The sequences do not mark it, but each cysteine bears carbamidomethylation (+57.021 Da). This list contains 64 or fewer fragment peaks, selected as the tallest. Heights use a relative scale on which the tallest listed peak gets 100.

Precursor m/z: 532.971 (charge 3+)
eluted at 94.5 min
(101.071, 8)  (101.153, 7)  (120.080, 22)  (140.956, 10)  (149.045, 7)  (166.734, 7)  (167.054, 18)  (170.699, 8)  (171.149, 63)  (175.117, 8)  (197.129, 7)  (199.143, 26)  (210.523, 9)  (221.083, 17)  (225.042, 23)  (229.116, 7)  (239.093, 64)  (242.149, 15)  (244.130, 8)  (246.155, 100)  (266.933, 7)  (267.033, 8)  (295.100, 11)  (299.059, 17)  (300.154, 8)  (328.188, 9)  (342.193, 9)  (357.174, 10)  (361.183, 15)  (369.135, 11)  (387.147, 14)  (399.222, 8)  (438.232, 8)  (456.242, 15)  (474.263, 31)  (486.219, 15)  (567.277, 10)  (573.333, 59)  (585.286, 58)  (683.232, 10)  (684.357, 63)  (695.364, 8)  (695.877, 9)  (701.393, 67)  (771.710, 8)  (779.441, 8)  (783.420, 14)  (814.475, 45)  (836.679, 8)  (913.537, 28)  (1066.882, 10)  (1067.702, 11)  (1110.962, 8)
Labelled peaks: 175.12 (y1) | 246.16 (y2) | 361.18 (y3) | 474.26 (y4) | 573.33 (y5) | 701.39 (y6) | 814.48 (y7) | 913.54 (y8) | 199.14 (b2) | 328.19 (b3) | 399.22 (b4) | 585.29 (b6) | 684.36 (b7) | 783.42 (b8) | 342.19 (y6-H2O++) | 567.28 (b6-H2O) | 171.15 (a2) | 229.12 (internal-VE) | 242.15 (internal-IQ) | 300.15 (internal-VEA) | 357.17 (internal-AADV) | 387.15 (internal-EAAD) | 456.24 (internal-QVLD) | 101.07 (imm Q)
Proposed peptide: VVEAADVVIQVLDAR (high)
PTMs: none; Theoretical neutral mass: 1595.8883 Da; Intensity explained: 66%; Bond coverage: 12 of 14; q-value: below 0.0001; Protein match: CP-type G domain-containing protein (AXG93_4697s1010, A0A176VR49); Residues: 152-166; Protein's organism: Marchantia polymorpha; Neutral mass: 1595.891 Da; Order not fixed by the main ion series: A5-D6

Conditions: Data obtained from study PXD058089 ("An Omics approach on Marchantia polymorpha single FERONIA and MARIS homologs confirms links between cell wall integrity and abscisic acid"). The sample material stems from Marchantia polymorpha. Recorded for this sample: run type: fraction series; material: thallus with rhizoids; pooled conditions: Tak-1, Tak-2, Mpfer-1, Mpmri-1; extract: strong cation exchange fractionation; fraction: SCX fraction 8. The proteins were cleaved with trypsin. The peptide ions were fragmented by HCD; the mass spectrometer was Q Exactive Plus.